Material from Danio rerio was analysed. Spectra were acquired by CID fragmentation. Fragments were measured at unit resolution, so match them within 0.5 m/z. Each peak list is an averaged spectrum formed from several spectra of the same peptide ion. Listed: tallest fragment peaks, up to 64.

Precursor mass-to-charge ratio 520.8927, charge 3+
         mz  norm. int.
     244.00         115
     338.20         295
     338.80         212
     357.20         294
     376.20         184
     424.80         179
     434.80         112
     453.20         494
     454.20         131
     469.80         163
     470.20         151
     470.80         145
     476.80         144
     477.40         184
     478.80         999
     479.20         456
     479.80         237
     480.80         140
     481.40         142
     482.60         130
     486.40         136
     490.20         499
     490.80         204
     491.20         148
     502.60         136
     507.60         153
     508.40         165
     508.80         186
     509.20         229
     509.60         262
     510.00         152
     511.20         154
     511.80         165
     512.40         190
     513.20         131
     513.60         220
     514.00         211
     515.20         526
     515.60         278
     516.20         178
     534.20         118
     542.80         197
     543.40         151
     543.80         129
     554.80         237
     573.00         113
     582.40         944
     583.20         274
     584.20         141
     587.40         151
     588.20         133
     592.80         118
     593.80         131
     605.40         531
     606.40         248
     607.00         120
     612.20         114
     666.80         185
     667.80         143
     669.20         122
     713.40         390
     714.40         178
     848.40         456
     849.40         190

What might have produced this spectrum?
LDFTQDQMEDYR 99%

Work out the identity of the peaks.
338.20: y2, 376.20: b3, 424.80: b7^2, 453.20: y3, 454.20: y3 M+1, 477.40: b4, 478.80: y7^2, 490.20: b8^2, 515.20: prec-18^3, 542.80: y8^2, 554.80: b9^2, 582.40: y4, 605.40: b5, 606.40: b5 M+1, 666.80: y10^2, 713.40: y5, 714.40: y5 M+1, 848.40: b7, 849.40: b7 M+1

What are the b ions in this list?
b3, b4, b5, b7, b8 and b9.